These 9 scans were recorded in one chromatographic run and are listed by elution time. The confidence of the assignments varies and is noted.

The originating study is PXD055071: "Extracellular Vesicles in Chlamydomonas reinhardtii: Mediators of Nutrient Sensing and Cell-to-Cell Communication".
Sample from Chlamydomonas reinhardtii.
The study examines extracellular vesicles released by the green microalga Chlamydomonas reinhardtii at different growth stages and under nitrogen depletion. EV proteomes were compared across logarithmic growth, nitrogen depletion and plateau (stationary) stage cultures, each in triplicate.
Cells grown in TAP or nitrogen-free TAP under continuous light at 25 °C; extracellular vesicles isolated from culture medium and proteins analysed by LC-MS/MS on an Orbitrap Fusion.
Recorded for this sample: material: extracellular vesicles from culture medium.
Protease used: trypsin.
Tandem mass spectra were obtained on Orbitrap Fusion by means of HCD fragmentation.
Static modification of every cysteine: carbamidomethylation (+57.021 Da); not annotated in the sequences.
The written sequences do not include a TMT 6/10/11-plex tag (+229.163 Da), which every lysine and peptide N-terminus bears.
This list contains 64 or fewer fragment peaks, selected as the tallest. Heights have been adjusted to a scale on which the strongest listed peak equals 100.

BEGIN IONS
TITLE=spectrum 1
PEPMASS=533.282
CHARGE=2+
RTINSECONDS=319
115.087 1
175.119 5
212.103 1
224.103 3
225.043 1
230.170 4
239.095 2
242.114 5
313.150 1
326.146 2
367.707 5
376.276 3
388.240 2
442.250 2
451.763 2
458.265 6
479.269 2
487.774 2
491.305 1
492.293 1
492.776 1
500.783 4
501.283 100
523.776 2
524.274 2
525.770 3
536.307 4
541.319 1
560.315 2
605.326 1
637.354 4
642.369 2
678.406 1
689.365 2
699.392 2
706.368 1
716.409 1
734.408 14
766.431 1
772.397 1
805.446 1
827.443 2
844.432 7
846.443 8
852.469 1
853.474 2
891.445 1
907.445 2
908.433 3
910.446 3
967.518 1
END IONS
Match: M[Oxidation]EVTGQR
Probability correct: 0.80
Could also be: none of these 0.20
Annotation: 175.12 (y1), 230.17 (intact tag), 442.25 (b2-CH4SO), 501.28 (precursor-CH4SO++), 524.27 (precursor-H2O++), 541.32 (b3-CH4SO), 560.32 (y5), 605.33 (b3), 642.37 (b4-CH4SO), 689.37 (y6), 699.39 (b5-CH4SO), 706.37 (b4), 827.44 (b6-CH4SO), 891.45 (b6)

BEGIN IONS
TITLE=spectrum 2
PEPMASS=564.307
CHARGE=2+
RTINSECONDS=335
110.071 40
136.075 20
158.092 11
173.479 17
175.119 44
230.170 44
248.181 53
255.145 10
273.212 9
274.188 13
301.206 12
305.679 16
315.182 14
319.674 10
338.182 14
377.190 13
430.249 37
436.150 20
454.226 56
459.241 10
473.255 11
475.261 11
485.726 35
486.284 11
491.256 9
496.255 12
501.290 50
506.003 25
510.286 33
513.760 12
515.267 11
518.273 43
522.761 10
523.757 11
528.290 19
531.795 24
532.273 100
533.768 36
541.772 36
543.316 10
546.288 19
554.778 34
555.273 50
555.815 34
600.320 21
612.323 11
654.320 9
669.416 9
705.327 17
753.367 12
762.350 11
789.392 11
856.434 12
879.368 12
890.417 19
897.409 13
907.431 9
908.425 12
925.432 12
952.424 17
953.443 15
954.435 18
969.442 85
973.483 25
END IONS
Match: SAPDAGQPR
Probability correct: 0.40
Could also be: none of these 0.60
Annotation: 158.09 (y1-NH3), 175.12 (y1), 230.17 (intact tag), 255.15 (y2-NH3), 528.29 (y5), 600.32 (b4), 856.43 (b7)

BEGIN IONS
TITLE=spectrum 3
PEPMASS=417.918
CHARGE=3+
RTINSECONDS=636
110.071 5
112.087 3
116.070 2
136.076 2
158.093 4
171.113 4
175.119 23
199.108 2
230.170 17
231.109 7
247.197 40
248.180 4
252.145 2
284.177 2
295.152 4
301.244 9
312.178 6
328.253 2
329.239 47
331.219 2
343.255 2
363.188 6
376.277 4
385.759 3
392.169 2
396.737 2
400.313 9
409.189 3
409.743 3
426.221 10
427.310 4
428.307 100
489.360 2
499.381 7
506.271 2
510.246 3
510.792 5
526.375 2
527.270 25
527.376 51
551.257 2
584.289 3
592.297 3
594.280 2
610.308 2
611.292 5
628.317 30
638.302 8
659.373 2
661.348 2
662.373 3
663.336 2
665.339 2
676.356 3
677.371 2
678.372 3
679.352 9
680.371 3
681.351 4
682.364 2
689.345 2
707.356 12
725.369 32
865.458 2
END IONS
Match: VVVPTTNHR
Probability correct: 0.99
Annotation: 110.07 (imm(H)), 112.09 (imm(R-NH3)), 158.09 (y1-NH3), 171.11 (int(PT-CO)), 175.12 (y1), 199.11 (int(PT)), 230.17 (intact tag), 295.15 (y2-NH3), 301.24 (a1), 312.18 (y2), 329.24 (b1), 363.19 (y6++), 400.31 (a2), 426.22 (y3), 428.31 (b2), 499.38 (a3), 510.25 (y4-NH3), 527.27 (y4), 527.38 (b3), 551.26 (int(PTTNH)), 610.31 (y5-H2O), 611.29 (y5-NH3), 628.32 (y5), 707.36 (y6-H2O), 725.37 (y6)

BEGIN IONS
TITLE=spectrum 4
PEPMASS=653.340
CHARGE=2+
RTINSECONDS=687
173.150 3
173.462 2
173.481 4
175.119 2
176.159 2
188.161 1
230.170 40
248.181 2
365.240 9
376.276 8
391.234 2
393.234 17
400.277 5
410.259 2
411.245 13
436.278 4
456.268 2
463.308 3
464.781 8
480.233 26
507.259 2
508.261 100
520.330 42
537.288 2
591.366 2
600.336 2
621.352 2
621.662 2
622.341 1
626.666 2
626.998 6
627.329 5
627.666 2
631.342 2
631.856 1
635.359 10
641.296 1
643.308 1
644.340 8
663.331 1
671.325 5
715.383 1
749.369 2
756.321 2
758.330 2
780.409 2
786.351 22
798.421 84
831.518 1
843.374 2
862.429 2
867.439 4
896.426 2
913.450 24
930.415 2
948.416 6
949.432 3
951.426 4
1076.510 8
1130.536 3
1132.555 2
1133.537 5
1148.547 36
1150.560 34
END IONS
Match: no reliable match

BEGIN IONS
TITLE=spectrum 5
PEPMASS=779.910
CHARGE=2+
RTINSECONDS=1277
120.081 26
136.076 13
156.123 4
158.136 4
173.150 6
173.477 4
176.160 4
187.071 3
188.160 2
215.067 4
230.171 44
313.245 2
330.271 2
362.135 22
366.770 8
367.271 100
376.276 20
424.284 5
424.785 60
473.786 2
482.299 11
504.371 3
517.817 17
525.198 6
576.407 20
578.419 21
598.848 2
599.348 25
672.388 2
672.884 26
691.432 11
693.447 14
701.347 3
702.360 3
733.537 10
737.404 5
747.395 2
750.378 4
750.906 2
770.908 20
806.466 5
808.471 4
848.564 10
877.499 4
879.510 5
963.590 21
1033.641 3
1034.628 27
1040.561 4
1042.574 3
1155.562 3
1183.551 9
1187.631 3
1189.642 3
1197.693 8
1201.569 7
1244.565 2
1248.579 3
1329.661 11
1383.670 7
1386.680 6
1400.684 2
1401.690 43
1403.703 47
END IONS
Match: none found

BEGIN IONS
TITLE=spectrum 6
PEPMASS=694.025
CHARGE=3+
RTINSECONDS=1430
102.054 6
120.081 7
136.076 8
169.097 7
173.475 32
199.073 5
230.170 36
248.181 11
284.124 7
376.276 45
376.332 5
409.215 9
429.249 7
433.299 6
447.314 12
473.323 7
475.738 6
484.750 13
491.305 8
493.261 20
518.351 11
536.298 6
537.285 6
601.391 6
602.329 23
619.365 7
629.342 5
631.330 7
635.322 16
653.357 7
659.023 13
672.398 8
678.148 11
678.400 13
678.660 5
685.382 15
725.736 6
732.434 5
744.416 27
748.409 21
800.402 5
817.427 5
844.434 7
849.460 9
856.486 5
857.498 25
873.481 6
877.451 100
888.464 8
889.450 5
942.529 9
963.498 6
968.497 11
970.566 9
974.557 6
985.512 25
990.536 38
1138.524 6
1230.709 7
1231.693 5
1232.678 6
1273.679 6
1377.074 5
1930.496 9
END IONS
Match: no reliable match

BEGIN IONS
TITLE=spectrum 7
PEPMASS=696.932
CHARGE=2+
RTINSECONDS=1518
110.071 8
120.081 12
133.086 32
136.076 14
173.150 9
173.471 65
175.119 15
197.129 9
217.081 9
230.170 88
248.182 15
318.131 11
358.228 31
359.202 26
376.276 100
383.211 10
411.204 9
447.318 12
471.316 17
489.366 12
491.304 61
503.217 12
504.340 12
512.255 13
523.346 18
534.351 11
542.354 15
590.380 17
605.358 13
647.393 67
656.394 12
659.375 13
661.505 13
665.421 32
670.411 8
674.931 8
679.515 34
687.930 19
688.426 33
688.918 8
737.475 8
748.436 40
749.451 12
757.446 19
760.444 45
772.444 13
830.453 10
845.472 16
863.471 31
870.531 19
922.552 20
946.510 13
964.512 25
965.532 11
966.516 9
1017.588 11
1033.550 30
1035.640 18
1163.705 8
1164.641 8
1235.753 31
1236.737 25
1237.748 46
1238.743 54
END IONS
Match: QLANTIFK
Probability correct: 0.85
Could also be: none of these 0.15
Annotation: 120.08 (imm(F)), 230.17 (intact tag), 358.23 (b1), 376.28 (y1), 471.32 (b2), 523.35 (y2), 542.35 (b3), 656.39 (b4), 687.93 (precursor-H2O++), 688.43 (precursor-NH3++), 737.48 (y4), 757.45 (b5), 870.53 (b6), 922.55 (y6), 1017.59 (b7), 1035.64 (y7)

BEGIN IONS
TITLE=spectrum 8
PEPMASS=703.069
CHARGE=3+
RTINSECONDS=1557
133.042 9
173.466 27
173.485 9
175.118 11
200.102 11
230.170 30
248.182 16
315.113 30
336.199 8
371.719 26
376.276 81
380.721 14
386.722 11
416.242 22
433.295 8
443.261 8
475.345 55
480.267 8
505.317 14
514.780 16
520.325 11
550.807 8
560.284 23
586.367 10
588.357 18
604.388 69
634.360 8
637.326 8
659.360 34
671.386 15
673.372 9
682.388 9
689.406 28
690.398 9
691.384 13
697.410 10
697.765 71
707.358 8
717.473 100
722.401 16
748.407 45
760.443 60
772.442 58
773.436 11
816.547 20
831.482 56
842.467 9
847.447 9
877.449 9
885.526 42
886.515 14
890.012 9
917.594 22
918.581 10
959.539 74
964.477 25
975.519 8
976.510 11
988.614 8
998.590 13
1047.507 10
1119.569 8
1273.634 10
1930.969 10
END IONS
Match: no peptide assigned

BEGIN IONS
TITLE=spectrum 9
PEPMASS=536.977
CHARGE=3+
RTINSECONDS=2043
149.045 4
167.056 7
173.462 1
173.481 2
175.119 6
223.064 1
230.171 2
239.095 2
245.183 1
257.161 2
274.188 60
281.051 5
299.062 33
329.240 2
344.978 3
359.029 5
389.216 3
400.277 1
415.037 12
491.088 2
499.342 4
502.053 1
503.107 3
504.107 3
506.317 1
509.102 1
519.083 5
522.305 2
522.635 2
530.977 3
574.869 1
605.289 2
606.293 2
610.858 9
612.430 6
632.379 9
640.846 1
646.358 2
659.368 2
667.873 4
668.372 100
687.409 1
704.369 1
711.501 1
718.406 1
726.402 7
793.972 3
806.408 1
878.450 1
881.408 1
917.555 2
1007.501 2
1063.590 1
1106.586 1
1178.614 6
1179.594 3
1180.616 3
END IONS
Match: unknown